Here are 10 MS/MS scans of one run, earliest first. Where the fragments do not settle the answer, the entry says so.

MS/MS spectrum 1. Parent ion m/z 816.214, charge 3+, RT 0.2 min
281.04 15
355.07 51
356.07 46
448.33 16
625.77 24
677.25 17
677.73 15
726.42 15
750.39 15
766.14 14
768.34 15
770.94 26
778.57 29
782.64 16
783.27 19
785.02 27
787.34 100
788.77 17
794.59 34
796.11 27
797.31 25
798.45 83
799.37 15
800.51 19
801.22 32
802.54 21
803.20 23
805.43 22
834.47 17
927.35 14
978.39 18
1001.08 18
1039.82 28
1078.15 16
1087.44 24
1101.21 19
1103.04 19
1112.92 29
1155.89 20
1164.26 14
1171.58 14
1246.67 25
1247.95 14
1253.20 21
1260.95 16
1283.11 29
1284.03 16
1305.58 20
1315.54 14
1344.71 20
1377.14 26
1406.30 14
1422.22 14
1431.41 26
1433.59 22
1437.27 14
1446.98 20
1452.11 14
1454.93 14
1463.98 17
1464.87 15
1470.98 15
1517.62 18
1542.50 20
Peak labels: no ion series assigned
Rank 1: none found

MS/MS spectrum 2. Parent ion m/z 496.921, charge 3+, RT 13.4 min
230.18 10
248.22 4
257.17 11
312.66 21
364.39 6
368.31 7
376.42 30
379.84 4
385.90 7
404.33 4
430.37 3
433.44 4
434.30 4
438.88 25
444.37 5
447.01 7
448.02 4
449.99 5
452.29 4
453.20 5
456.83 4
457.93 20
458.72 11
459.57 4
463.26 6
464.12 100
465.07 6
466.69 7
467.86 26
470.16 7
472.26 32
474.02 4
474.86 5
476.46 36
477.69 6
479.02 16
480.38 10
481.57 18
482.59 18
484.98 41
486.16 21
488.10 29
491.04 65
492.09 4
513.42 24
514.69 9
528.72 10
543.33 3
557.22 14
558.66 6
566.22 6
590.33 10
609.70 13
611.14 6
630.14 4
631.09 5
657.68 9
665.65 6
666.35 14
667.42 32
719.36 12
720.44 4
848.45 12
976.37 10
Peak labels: 376.42 y1, 513.42 y2, 385.90 y4++, 430.37 b2, 590.33 b3, 719.36 b4, 848.45 b5, 976.37 b6, 491.04 parent-H2O+++, 720.44 b4 M+1
Rank 1: (tmt)-EAC(cam)EEQHK(tmt)
Match probability: 0.90

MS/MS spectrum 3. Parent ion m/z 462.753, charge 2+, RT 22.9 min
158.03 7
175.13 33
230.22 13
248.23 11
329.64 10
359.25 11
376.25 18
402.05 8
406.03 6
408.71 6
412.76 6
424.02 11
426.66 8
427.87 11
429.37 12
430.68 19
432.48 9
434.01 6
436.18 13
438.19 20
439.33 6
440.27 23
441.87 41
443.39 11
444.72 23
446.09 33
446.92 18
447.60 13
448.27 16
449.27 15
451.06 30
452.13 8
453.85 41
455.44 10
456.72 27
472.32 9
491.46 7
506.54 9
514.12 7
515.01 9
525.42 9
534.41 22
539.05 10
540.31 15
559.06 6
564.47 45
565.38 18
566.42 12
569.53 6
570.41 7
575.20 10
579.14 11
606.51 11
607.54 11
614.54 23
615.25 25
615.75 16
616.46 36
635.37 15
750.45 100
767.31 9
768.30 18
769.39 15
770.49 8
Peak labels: no ion series assigned
Rank 1: unidentified

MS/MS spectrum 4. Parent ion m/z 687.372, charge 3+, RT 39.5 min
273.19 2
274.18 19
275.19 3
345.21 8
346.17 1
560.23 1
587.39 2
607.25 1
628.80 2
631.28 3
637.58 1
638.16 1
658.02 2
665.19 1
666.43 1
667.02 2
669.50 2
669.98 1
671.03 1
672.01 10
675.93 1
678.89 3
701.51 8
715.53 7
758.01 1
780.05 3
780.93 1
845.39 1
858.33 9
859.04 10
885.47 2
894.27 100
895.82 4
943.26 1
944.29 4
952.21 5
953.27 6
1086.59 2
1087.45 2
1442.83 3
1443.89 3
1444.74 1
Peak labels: no ion series assigned
Rank 1: none found

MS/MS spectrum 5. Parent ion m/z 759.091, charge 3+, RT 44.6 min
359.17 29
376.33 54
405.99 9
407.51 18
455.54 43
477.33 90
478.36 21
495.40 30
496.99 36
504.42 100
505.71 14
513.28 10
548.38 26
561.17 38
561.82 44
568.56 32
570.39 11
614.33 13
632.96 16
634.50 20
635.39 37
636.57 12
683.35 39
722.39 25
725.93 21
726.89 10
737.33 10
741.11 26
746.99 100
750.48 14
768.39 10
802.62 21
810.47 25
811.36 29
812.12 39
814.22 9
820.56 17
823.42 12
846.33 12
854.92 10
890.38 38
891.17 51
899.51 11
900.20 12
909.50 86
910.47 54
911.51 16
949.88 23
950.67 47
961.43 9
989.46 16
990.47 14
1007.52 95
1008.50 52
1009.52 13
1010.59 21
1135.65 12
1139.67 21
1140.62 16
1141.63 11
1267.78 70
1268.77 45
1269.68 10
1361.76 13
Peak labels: no ion series assigned
Rank 1: unknown

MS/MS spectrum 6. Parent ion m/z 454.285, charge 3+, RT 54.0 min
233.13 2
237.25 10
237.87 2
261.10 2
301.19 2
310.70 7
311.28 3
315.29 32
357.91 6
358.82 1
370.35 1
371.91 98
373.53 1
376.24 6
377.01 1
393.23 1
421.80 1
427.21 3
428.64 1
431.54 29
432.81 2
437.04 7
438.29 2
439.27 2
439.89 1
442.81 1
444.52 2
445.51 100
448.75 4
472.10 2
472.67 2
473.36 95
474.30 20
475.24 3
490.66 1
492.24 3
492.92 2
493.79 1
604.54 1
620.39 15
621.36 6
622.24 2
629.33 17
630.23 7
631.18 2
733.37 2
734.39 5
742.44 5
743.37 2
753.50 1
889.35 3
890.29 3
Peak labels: no ion series assigned
Rank 1: unknown

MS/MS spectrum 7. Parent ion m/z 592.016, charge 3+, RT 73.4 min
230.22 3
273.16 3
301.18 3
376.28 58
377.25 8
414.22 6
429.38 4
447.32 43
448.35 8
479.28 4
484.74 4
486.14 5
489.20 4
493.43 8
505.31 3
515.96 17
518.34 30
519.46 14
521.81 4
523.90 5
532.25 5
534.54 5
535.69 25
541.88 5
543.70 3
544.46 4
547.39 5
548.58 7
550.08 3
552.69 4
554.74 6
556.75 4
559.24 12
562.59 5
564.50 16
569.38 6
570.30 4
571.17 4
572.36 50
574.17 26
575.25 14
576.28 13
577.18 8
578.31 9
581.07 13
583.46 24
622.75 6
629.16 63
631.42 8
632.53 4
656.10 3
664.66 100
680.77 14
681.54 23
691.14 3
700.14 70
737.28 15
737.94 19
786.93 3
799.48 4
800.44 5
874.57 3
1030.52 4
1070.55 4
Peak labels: 376.28 y1, 447.32 y2, 518.34 y3, 631.42 y4, 1030.52 b7, 515.96 b7++, 572.36 b8++, 629.16 b9++, 664.66 b10++, 700.14 b11++, 429.38 y2-H2O, 377.25 y1 M+1, 448.35 y2 M+1, 632.53 y4 M+1
Rank 1: (tmt)-TEEELQAILAAK(tmt)
Match probability: 0.85

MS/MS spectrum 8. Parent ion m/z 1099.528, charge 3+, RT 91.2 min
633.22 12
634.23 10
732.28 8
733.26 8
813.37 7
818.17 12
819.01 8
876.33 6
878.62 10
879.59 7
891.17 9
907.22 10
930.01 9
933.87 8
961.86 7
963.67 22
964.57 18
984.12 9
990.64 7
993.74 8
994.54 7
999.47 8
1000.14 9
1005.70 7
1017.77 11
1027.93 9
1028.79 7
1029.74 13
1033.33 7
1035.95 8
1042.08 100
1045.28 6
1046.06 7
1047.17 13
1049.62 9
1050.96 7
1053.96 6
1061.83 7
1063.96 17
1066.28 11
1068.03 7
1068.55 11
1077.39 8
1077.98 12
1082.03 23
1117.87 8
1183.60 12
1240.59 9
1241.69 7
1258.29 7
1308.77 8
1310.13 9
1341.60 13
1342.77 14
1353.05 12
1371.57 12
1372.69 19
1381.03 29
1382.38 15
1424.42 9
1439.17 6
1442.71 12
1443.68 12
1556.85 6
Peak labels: no ion series assigned
Rank 1: unassigned

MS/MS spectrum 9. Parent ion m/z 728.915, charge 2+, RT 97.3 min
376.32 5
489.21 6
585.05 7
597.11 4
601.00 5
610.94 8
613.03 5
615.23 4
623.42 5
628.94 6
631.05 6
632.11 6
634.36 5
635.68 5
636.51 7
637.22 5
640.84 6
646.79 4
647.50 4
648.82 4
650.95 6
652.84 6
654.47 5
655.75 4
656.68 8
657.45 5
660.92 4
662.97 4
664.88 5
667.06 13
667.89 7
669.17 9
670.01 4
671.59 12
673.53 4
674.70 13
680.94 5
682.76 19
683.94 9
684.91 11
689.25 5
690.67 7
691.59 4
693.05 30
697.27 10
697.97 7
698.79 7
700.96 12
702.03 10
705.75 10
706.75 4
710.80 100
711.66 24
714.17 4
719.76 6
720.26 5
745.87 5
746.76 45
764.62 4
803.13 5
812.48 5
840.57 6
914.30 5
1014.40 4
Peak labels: no ion series assigned
Rank 1: unidentified

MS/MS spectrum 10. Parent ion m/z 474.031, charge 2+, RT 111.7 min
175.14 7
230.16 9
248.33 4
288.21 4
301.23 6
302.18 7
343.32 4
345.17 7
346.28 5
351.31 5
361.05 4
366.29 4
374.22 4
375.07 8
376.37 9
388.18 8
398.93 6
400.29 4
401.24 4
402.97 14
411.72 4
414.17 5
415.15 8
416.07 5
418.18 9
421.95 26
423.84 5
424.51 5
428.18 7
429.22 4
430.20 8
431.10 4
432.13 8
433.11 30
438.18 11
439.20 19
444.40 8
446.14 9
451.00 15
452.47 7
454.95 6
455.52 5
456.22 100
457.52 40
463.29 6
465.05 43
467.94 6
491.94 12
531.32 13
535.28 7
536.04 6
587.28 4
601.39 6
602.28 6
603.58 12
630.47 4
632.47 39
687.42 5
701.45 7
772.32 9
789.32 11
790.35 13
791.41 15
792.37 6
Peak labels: no ion series assigned
Rank 1: not identified

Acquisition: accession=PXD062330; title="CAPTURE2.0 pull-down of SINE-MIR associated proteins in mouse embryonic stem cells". Source organism: Mus musculus. CAPTURE2.0 biotin pull-down eluates digested on S-Trap micro columns, TMTsixplex labelled and pooled; nanoLC on ACQUITY BEH C18 column coupled to Orbitrap Eclipse Tribrid, LC-MS/MS. Sample details: strain: embryonic stem cells; material: cells; extract: CAPTURE2.0 biotin pull-down (biotinylated dCas9 with MIR-targeting sgRNAs). Digestion of the proteins employed trypsin. The peptide ions were fragmented by CID; the mass spectrometer was Orbitrap Eclipse. Low-resolution MS/MS; allow 0.5 m/z on fragment masses.